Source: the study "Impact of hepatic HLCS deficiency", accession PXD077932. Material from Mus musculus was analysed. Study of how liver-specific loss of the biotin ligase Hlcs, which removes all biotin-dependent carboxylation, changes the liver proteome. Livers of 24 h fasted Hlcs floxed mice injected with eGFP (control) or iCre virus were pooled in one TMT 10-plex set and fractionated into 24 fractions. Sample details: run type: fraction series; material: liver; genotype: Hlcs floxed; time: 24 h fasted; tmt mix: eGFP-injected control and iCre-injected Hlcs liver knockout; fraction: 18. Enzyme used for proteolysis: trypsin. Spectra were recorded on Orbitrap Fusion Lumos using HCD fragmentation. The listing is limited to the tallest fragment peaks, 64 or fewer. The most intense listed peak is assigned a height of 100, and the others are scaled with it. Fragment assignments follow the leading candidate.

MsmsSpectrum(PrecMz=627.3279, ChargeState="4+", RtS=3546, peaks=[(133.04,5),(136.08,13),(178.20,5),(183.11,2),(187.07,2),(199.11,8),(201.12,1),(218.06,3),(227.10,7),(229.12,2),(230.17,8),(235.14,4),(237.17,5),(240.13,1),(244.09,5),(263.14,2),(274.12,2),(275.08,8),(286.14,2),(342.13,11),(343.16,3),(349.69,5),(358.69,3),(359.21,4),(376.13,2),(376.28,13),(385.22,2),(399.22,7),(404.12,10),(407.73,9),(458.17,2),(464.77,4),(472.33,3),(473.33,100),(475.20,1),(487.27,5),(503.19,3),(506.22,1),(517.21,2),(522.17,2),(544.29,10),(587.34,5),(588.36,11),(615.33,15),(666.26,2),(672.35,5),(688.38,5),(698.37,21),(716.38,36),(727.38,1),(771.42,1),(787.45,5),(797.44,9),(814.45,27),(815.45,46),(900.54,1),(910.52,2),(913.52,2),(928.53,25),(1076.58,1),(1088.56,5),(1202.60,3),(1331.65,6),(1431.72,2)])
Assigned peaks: 376.28 y1; 473.33 y2; 237.17 y2 2+; 588.36 y3; 814.45 y5; 407.73 y5 2+; 913.52 y6; 1076.58 y7; 359.21 b1; 487.27 b2; 544.29 b3; 615.33 b4; 716.38 b5; 815.45 b6; 928.53 b7; 1088.56 b8; 1202.60 b10; 1331.65 b11; 672.35 y10-H2O 2+; 698.37 b5-H2O; 797.44 b6-H2O; 910.52 b7-H2O; 587.34 a4; 688.38 a5; 787.45 a6; 900.54 a7; 183.11 internal-TV-H2O; 187.07 internal-GE; 199.11 internal-PE-CO; 201.12 internal-TV; 218.06 internal-C[Carbamidomethyl]G; 227.10 internal-PE; 229.12 internal-EV; 235.14 internal-VY-CO; 244.09 internal-GGE; 263.14 internal-VY; 274.12 internal-LC[Carbamidomethyl]; 275.08 internal-C[Carbamidomethyl]GG; 286.14 internal-GEV; 342.13 internal-PED; 343.16 internal-GGEV; 404.12 internal-C[Carbamidomethyl]GGE; 133.04 imm(C(cam)); 136.08 imm(Y); 230.17 whole tag
First choice: [TMT6plex]-EQGATVLC[Carbamidomethyl]GGEVYVPEDPK[TMT6plex], confident, 99%
Modified residues: a TMT 6/10/11-plex tag on the N-terminus, carbamidomethylation on C8 and a TMT 6/10/11-plex tag on K19
Mass error: -0.1 ppm
Matched intensity: 90%
Bond coverage: 16 of 18
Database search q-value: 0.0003
Neutral mass: 2505.282 Da
Residues whose order the peaks leave open: P15-E16